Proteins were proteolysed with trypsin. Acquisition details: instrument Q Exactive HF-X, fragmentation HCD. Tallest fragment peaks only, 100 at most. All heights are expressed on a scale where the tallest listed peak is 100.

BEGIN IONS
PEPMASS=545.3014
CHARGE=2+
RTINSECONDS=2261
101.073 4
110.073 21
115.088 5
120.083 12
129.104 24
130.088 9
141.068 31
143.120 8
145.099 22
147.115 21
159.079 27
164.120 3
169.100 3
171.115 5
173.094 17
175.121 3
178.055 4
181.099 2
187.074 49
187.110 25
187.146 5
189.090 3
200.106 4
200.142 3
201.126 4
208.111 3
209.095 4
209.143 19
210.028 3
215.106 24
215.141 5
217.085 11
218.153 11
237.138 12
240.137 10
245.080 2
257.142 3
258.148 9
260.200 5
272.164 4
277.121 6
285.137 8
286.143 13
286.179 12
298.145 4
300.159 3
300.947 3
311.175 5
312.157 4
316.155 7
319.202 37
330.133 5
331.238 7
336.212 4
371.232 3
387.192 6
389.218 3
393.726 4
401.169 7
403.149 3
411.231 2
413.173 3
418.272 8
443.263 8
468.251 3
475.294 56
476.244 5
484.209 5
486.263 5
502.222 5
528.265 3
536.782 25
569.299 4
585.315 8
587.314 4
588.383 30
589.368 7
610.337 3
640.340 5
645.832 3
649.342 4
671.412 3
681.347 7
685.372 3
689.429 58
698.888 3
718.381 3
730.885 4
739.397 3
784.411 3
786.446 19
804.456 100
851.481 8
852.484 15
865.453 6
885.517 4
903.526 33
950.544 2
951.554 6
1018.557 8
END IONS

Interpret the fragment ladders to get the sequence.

Neutral precursor mass: 1088.588 Da, from m/z 545.3014 at charge 2+.

y series, read from the C-terminus, beginning at water plus a proton (19.018):
y1 147.115: +128.097 = K
y2 218.153: +71.038 = A
y3 319.202: +101.049 = T
y4 418.272: +99.070 = V
y5 475.294: +57.022 = G
y6 588.383: +113.089 = L/I
y7 689.429: +101.046 = T
y8 804.456: +115.027 = D
y9 903.526: +99.070 = V
y10 1018.557: +115.031 = D
Spacing between the final y ion and MH+: 71.04 = A

Take a proton (1.007) as the start and read the b series from the N-terminus:
b 187.074: +186.067 = a gap that may be W, or A + D, or E + G (this step gives no order)
b 286.143: +99.069 = V
b 401.169: +115.026 = D
b 502.222: +101.053 = T

This spectrum was matched to ADVDTLGVTAK, which has a computed mass of 1088.571 Da. The ladders do not distinguish L from I.

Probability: 0.99
Explained peaks: 129.10 y1-H2O; 130.09 y1-NH3; 143.12 int. LG-CO; 145.10 int. TA-CO; 147.12 y1; 159.08 a2; 171.12 int. LG; 173.09 int. TA; 187.07 b2; 187.11 int. DV-CO; 187.15 int. TL-CO; 189.09 int. DT-CO; 200.14 y2-H2O; 201.13 y2-NH3; 215.11 int. DV; 215.14 int. TL; 217.09 int. DT; 218.15 y2; 258.15 a3; 272.16 int. TLG; 286.14 b3; 286.18 y6-NH3++; 298.15 int. VDT-H2O; 316.16 int. VDT; 319.20 y3; 330.13 int. DVD; 336.21 y7-H2O++; 371.23 int. TLGV; 387.19 int. DTLG; 393.73 y8-H2O++; 401.17 b4; 418.27 y4; 443.26 y9-H2O++; 475.29 y5; 484.21 b5-H2O; 502.22 b5; 536.78 precursor-NH3++; 588.38 y6; 671.41 y7-H2O; 689.43 y7; 786.45 y8-H2O; 804.46 y8; 885.52 y9-H2O; 903.53 y9; 1018.56 y10